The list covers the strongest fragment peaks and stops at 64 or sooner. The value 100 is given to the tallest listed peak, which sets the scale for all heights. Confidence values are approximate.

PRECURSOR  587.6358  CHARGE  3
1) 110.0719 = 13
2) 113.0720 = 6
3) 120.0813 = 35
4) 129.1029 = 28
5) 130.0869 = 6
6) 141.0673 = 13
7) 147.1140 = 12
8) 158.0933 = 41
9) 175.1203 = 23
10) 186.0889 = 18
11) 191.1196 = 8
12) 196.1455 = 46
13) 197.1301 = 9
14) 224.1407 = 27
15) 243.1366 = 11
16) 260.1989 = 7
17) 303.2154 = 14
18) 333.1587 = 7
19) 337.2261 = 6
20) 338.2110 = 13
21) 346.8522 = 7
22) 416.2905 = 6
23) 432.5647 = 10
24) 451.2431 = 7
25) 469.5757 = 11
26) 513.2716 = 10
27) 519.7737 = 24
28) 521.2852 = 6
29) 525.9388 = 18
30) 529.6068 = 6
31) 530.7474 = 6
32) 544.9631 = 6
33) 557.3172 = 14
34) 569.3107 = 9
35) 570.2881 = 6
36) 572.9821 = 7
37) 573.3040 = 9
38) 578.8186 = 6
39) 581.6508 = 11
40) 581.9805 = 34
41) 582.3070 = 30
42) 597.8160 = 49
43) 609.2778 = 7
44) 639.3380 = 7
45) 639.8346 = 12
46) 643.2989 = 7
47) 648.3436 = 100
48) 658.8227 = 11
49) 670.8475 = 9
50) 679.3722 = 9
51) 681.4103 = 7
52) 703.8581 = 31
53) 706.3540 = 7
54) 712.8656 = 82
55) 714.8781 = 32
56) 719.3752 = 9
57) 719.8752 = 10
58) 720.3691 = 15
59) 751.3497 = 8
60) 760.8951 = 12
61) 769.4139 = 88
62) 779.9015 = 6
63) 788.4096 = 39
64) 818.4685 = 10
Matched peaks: 147.1140 y1; 260.1989 y2; 416.2905 y4; 681.4103 y6; 818.4685 y7; 714.8781 y13++; 788.4096 y14++; 186.0889 b2; 333.1587 b3; 751.3497 b14++; 129.1029 y1-H2O; 130.0869 y1-NH3; 670.8475 y12-NH3++; 779.9015 y14-NH3++; 158.0933 a2; 110.0719 H immonium; 120.0813 F immonium
Putative IDs: {"NAFAH(+15.99)ESGIHQHGVLK": "very weak, 35%"}
Measured neutral mass: 1759.886 Da

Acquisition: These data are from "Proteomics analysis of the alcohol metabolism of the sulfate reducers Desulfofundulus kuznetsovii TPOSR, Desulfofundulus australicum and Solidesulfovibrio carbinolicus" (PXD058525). Recorded for this sample: material: cells; genotype: wild type; treatment: electron donor: ethanol; dose: 20 mM; medium: sulfate basal medium with cobalt and vitamin B12; time: mid-exponential phase. Proteolysis was carried out with trypsin. The mass spectrometer used was Orbitrap Exploris 480, with HCD as the fragmentation method.